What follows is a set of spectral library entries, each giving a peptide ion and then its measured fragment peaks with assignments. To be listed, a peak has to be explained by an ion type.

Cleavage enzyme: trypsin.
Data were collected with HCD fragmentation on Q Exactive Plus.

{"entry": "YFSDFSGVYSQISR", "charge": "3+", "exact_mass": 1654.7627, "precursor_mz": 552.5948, "data": [[136.076, 100.0, "Imm-Y"], [175.120, 13.9, "y1"], [201.123, 2.8, "internal IS"], [203.067, 2.9, "internal SD"], [214.155, 3.0, "internal QI-CO"], [216.098, 10.9, "internal SQ"], [217.098, 2.4, "internal FS-H2O"], [223.107, 3.1, "internal YS-CO"], [235.108, 3.6, "internal FS"], [242.149, 2.7, "internal QI"], [245.122, 2.5, "y2-NH3"], [251.104, 3.0, "internal YS"], [262.151, 16.6, "y2"], [283.144, 21.2, "a2"], [311.139, 8.4, "b2"], [332.124, 3.6, "internal FSD-H2O"], [350.136, 3.7, "internal FSD"], [361.151, 2.7, "internal YSQ-H2O"], [375.236, 22.2, "y3"], [377.197, 17.2, "y6^2+"], [379.159, 2.7, "internal YSQ"], [486.270, 4.2, "y4-NH3"], [503.296, 22.0, "y4"], [573.301, 2.4, "y5-NH3"], [590.326, 53.0, "y5"], [735.374, 4.0, "y6-H2O"], [753.388, 55.4, "y6"], [786.309, 7.8, "b7-H2O"], [804.323, 16.3, "b7"], [885.380, 2.8, "b8-H2O"], [903.391, 15.2, "b8"], [909.484, 3.2, "y8"]]}
Estimated confidence: 99%